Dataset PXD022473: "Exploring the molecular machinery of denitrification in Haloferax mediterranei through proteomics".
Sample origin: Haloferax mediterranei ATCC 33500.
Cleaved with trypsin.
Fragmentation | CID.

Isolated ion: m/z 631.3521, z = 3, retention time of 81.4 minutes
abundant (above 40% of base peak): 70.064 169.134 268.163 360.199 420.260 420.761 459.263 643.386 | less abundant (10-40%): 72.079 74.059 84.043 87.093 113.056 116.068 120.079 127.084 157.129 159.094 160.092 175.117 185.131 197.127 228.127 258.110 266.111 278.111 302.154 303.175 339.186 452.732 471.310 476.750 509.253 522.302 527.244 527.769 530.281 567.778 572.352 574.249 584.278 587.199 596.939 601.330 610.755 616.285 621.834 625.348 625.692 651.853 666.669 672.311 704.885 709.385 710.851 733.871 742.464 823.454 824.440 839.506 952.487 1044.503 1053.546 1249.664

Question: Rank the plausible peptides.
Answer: VTLHAMGIETPVALVGGAR [0.99]

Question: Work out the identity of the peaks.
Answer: 70.064 is immonium P | 459.263 is y5 | 420.761 is y9^2 13C | 360.199 is y4 | 420.260 is y9^2 | 268.163 is int. PVA | 169.134 is int. PV-CO | 643.386 is y7 | 839.506 is y9 | 572.352 is y6 | 952.487 is b9 | 72.079 is immonium V | 823.454 is b8 | 742.464 is y8 | 175.117 is y1 | 74.059 is immonium T | 625.348 is parent-H2O^3 | 197.127 is int. PV | 1053.546 is b10 | 476.750 is b9^2 | 522.302 is b5 | 1249.664 is b12 | 651.853 is b13-H2O^2 | 302.154 is int. MGI | 303.175 is y3

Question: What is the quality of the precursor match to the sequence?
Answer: theoretical_mz=631.3523; error=-0.3 ppm.